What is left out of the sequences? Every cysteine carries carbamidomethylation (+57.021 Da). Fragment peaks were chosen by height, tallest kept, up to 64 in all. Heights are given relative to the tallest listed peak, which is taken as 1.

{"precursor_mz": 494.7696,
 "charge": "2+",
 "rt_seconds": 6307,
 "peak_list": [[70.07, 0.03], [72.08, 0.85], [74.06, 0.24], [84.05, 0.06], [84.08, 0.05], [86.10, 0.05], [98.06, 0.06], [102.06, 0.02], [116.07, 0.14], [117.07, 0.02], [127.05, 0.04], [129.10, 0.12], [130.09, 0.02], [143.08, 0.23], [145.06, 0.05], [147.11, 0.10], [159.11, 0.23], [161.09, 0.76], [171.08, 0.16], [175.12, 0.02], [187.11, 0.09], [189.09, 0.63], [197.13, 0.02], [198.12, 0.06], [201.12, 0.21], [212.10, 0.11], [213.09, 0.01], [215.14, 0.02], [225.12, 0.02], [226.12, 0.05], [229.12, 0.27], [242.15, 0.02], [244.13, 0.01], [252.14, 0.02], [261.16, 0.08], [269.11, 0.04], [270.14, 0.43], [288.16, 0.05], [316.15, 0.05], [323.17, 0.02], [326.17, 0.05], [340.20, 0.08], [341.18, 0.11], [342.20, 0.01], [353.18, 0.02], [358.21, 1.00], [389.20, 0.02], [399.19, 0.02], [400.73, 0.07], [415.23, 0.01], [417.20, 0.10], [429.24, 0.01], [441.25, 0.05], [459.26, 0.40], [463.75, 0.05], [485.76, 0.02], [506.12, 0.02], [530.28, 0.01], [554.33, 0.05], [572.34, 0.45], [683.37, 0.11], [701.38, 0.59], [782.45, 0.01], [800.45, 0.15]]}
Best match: TSVEITPNK, probability 99%
Mods: none; Molecular formula: C42H73N11O16; Theoretical neutral mass: 987.5237 Da; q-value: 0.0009; Residues the ladder does not order: T1-S2
Identified fragments: 358.21 y3; 72.08 immonium V; 161.09 a2; 189.09 b2; 701.38 y6; 572.34 y5; 270.14 b3-H2O; 459.26 y4; 229.12 internal VE; 74.06 a1; 159.11 internal SV-CO; 201.12 internal VE-CO; 171.08 b2-H2O; 800.45 y7; 129.10 y1-H2O; 212.10 internal PN; 683.37 y6-H2O; 341.18 y3-NH3; 417.20 b4; 147.11 y1; 187.11 internal SV; 340.20 y3-H2O; 261.16 y2; 400.73 y7++; 84.05 immonium E-H2O; 441.25 y4-H2O; 86.10 immonium L/I; 554.33 y5-H2O; 288.16 b3; 316.15 internal SVE; 84.08 immonium K-NH3; 70.07 immonium P; 399.19 b4-H2O; 215.14 internal IT; 389.20 a4; 130.09 y1-NH3; 102.06 immonium E; 485.76 precursor-H2O++; 197.13 internal IT-H2O; 244.13 y2-NH3; 429.24 internal SVEI; 530.28 b5; 782.45 y7-H2O

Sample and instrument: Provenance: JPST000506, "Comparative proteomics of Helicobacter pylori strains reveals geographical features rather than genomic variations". Peptides were generated by digestion with trypsin.